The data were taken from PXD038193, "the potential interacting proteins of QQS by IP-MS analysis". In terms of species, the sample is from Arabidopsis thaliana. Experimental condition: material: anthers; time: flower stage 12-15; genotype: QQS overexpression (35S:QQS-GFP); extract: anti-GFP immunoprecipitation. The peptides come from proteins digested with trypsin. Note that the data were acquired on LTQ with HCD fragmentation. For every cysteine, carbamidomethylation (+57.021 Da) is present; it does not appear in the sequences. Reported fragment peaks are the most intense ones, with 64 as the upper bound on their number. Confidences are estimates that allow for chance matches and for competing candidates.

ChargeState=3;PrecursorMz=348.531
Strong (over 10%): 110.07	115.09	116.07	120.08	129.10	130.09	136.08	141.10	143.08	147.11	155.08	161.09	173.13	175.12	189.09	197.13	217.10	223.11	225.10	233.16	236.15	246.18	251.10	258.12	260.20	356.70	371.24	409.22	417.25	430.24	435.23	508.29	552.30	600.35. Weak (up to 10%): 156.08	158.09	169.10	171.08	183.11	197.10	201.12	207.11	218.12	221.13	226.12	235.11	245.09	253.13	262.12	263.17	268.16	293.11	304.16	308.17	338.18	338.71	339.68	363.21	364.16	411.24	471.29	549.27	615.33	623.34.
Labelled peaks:
imm H: 110.07
imm F: 120.08
y1: 156.08
a2: 233.16
y2: 253.13
y5²⁺: 308.17
y6²⁺: 356.70
y3-H2O: 363.21
b5-H2O: 508.29
y5: 615.33
Candidates, best first:
- FIAPPHKPH, weak